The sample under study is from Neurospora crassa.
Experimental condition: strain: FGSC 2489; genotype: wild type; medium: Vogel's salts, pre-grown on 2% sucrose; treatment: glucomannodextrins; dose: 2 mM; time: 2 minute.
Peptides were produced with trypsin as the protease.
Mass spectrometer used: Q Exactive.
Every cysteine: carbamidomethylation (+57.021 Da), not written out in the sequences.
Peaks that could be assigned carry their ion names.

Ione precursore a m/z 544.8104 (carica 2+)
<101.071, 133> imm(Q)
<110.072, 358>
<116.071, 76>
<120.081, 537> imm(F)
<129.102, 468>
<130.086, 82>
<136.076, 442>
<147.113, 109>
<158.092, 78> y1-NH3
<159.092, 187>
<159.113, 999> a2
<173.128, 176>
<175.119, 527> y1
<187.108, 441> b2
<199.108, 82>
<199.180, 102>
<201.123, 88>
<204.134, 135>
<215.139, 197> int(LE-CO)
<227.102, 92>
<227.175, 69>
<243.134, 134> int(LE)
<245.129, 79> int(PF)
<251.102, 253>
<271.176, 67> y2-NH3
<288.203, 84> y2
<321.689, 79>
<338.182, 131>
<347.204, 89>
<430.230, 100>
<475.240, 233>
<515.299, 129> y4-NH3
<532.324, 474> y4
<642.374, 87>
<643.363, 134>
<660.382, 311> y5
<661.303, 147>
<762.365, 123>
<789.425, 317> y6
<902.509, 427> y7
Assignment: SVLEQPFLR
Match confidence: 99%
Modifications: none
Elemental formula: C50H81N13O14
Mass error: +3.4 ppm
Explained intensity: 56%
Backbone bonds with an ion: 6 of 8
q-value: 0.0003
Source protein: rRNA biogenesis protein RRP5 (NCU06272, Q7SB69)
Position in protein: 541-549
Order not fixed by the main ion series: S1-V2, P6-F7